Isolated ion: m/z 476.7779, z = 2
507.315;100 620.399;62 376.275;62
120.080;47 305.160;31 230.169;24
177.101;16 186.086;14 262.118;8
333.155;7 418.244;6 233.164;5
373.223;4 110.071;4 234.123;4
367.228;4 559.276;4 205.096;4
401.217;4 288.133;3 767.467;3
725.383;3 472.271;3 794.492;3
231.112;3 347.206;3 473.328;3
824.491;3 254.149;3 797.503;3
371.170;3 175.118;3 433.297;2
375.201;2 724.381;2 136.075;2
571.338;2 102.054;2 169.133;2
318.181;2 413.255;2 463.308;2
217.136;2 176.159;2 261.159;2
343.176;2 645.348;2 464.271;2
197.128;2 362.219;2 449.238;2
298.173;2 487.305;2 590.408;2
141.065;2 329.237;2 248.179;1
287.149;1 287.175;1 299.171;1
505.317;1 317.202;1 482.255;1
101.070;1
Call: AGGFLMK(tmt), 95%
Modifications: a TMT 6/10/11-plex tag on K7
Theoretical neutral mass: 951.5415 Da
Bond coverage: 5 of 6
Source protein: Phosphoglycerate kinase (PGK1, A0ABI7VS88)
Position in protein: 185-191
Organism: Felis catus
Neutral mass: 951.541 Da
Ions assigned: 507.315 -> y(2), 620.399 -> y(3), 376.275 -> y(1), 120.080 -> immonium F, 305.160 -> a(4), 230.169 -> tag ion, 177.101 -> int GF-CO, 186.086 -> b(3), 262.118 -> int GGF, 333.155 -> b(4), 233.164 -> int FL-CO, 205.096 -> int GF, 767.467 -> y(4), 824.491 -> y(5), 375.201 -> int GGFL, 318.181 -> int GFL, 261.159 -> int FL, 101.070 -> a(2)

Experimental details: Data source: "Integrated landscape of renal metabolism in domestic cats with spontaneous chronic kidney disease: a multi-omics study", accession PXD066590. organism=Felis catus. Digestion protease: trypsin. MS/MS acquired on Orbitrap Fusion Lumos.